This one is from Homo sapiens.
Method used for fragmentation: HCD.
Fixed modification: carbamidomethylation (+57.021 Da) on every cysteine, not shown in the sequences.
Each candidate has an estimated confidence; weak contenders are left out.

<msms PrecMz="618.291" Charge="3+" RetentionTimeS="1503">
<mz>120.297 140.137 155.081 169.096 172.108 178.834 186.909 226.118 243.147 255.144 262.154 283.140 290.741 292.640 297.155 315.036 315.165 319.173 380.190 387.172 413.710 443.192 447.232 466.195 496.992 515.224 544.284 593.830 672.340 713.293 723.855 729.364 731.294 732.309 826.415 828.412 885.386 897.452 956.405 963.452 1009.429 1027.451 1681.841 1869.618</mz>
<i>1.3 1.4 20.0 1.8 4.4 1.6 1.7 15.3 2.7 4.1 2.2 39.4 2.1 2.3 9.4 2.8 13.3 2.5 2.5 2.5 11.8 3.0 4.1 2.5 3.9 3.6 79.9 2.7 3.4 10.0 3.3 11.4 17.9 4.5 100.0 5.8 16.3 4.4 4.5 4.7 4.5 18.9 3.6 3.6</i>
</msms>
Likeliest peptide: M(ox)PAAQDTPGAAPGQPGAGSR - 0.99
Mods: oxidation on M1
Chemical formula: C75H121N25O28S
Calculated monoisotopic mass: 1851.8534 Da
Source protein: Regulator of G-protein signaling 20 (RGS20, O76081)
Protein positions: 184-203
Species: Homo sapiens
Neutral mass: 1851.851 Da
Residues whose order the peaks leave open: M1-A4, D6-T7, P8-G9, G16-A17, S19-R20
Fragment matches: y9 826.415; y6 544.284; int(PGQ) 283.140; int(PG) 155.081; b11 1027.451; b7 731.294; b9 885.386; int(QP) 226.118; y9(2+) 413.710; y8 729.364; b7-18 713.293; int(PGAA) 297.155; b11-64 963.452; b11-18 1009.429; b10 956.405; y10 897.452; y5 447.232; b5 515.224; y7 672.340; y3 319.173; b4 387.172; int(PGQP) 380.190; y2 262.154; int(PA) 169.096